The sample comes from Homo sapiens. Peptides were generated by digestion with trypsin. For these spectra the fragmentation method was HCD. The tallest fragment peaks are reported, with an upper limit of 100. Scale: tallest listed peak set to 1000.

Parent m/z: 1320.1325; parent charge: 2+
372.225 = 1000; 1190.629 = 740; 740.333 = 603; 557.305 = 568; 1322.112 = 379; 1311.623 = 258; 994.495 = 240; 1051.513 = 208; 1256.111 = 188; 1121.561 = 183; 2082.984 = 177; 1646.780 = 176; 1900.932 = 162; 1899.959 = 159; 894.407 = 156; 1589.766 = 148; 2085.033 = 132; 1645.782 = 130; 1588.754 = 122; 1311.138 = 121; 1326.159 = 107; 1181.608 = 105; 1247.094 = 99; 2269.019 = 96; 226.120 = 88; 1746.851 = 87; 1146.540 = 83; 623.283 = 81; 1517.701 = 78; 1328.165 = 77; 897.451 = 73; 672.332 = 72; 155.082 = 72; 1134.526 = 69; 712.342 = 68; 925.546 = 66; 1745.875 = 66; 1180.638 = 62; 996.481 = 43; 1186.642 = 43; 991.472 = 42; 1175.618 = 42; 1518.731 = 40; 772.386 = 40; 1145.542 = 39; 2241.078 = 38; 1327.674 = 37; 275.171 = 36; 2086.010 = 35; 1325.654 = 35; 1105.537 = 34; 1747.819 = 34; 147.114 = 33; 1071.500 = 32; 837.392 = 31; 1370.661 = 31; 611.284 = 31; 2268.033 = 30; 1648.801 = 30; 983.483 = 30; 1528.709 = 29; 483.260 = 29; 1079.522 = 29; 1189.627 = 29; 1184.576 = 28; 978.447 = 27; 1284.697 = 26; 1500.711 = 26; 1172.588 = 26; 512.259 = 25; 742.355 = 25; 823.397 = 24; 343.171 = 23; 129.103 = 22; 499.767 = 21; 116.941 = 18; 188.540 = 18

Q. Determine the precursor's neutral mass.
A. The m/z less the proton mass (1.00728), all multiplied by 2, is 2638.250 Da.

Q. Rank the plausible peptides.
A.
1. GAPGDRGEPGPPGPAGFAGPPGADGQPGAK (99%)

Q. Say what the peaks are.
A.
129.10  y1-H2O
147.11  y1
155.08  PG internal
226.12  b3
275.17  y3
343.17  RGE internal
372.23  y4
483.26  y5-NH3
557.31  y6
611.28  b7
672.33  y7
712.34  a8
740.33  b8
823.40  b19(2+)
837.39  b9
894.41  b10
897.45  y10
991.47  b11
994.50  y11
1051.51  y12
1071.50  b12-NH3
1105.54  y13-NH3
1121.56  y25(2+)
1134.53  b26(2+)
1145.54  b13
1247.09  b29(2+)
1256.11  y28(2+)
1311.14  p-H2O(2+)
1311.62  p-NH3(2+)
1370.66  b16
1500.71  b17-NH3
1517.70  b17
1588.75  b18
1589.77  b18+i
1645.78  b19
1646.78  b19+i
1648.80  y19
1745.88  y20
1899.96  y22
2082.98  b24
2086.01  y24
2268.03  b26

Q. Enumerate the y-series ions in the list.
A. y1, y3, y4, y6, y7, y10, y11, y12, y19, y20, y22, y24, y25 and y28.

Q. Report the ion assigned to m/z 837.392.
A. mz=837.392; ion=b9; description=the first 9 residues (GAPGDRGEP), charge 1+